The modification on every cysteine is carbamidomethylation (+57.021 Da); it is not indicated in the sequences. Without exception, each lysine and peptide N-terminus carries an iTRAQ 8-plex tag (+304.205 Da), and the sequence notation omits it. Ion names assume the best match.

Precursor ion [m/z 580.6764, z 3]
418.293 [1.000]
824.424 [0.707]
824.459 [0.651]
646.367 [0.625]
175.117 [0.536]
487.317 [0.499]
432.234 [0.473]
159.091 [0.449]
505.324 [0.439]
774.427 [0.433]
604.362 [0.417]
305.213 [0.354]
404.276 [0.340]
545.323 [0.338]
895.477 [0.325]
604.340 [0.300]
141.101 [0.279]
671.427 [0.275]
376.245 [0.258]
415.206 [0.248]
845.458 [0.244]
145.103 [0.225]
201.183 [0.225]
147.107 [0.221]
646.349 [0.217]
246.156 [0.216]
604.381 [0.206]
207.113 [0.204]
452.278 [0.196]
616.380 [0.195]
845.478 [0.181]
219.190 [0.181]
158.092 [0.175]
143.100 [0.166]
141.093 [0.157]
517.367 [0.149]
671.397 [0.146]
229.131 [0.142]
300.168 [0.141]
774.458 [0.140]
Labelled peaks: [(175.117, "y1"), (246.156, "y2"), (671.427, "y7"), (376.245, "b1"), (604.362, "b3"), (158.092, "y1-NH3"), (229.131, "y2-NH3"), (300.168, "y3-NH3"), (305.213, "intact tag")]
Peptide call: ALDPASPLGLALAAR (fair); FLRRGIFFSHR (speculative)
The fragments do not clearly separate these candidates.
Precursor neutral mass: 1739.007 Da

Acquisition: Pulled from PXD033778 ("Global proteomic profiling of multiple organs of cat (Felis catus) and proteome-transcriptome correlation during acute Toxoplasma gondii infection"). The sample analysed here came from Felis catus. Digestion protease: trypsin. Source instrument: TripleTOF 5600.